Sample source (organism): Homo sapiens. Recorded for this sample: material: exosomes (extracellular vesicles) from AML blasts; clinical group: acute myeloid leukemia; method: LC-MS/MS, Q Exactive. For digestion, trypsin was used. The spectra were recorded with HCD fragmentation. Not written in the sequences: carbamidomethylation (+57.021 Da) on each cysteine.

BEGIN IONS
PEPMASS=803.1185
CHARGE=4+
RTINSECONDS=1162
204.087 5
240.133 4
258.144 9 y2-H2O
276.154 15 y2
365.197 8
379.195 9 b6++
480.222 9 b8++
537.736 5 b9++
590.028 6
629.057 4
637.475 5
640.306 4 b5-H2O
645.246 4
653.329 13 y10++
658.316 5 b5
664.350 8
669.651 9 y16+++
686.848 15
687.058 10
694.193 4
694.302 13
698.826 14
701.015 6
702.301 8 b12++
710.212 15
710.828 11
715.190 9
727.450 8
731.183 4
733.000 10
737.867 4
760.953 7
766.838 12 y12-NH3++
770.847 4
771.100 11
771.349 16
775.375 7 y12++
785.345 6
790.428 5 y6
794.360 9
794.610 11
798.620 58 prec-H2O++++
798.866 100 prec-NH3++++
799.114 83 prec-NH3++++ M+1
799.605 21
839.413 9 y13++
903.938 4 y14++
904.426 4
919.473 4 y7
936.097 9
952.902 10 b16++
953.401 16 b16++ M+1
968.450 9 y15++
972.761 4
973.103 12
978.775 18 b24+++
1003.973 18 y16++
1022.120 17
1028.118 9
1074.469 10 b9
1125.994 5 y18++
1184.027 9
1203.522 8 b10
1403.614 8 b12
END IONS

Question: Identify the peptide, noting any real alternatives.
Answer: ERDKEVSDDEAEEKEDKEEEKEKEEK, probability 0.99

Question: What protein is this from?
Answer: Heat shock protein HSP 90-alpha (HSP90AA1, P07900), residues 225 to 250.

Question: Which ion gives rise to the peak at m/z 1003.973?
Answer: The peak at m/z 1003.973 is the ion y16++, which here means the last 16 residues (AEEKEDKEEEKEKEEK), charge 2+.